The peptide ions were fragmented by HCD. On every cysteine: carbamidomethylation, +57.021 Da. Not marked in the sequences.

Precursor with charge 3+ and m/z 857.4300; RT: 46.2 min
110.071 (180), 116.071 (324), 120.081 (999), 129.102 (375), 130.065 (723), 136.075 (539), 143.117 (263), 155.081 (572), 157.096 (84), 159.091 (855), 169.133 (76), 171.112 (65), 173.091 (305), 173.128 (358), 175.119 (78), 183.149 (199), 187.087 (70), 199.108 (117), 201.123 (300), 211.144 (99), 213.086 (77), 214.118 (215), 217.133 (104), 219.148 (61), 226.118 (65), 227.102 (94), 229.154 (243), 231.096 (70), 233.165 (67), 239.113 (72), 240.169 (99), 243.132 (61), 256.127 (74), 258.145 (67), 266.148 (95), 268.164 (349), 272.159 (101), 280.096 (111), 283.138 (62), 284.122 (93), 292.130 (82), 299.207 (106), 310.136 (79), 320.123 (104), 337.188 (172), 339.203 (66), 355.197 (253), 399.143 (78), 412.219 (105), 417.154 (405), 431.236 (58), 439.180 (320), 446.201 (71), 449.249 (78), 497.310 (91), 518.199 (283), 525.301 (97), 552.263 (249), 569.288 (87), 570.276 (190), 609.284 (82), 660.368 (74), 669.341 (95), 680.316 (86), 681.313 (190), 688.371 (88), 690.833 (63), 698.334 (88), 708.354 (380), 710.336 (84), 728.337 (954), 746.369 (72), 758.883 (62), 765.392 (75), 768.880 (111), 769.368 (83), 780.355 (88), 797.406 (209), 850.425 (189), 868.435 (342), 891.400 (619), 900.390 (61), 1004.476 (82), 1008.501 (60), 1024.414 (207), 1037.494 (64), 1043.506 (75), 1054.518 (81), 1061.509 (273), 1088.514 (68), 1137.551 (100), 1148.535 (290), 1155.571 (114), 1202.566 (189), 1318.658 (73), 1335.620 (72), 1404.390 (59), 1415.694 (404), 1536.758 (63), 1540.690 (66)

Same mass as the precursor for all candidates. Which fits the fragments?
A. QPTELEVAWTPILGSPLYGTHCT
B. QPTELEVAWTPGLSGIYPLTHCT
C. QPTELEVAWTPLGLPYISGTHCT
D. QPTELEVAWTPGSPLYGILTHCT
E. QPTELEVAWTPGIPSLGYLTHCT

QPTELEVAWTPGLSGIYPLTHCT, listed as B. b and y ions matched in the spectrum: 14 for A, 20 for B, 15 for C, 14 for D and 15 for E.

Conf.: high, 90%
Peak annotations:
- 728.337: y6
- 159.091: imm W
- 891.400: y7
- 155.081: internal-PG
- 136.075: imm Y
- 417.154: y3
- 1415.694: y13
- 708.354: y13^2
- 173.128: internal-LS-28
- 268.164: internal-PGL
- 868.435: b8
- 439.180: b4-17
- 201.123: internal-LS
- 1148.535: y10
- 518.199: y4
- 1061.509: y9
- 143.117: internal-VA-28
- 355.197: internal-PGLS
- 552.263: b5-17
- 797.406: b7
- 183.149: internal-PL-28
- 681.313: b6-17
- 570.276: internal-PTELE
- 850.425: b8-18
- 110.071: imm H
- 199.108: internal-PT
- 1155.571: b10
- 280.096: y2
- 412.219: internal-PGLSG
- 1137.551: b10-18
- 211.144: internal-PL
- 525.301: internal-PGLSGI
- 669.341: internal-PTELEV
- 698.334: b6
- 569.288: b5
- 680.316: b6-18
- 710.336: y6-18
- 609.284: internal-PLTHC
- 1004.476: y8
- 1054.518: b9
- 310.136: b3-17
- 449.249: internal-PLTH
- 399.143: y3-18
- 213.086: internal-TE-18
- 1043.506: y9-18
- 256.127: internal-TPG
- 1318.658: y12
- 239.113: internal-TH
- 446.201: y7^2
- 231.096: internal-TE
- 258.145: internal-GLS
- 171.112: internal-VA
- 226.118: b2
- 1037.494: b9-17
- 758.883: y14^2
- 243.132: internal-EL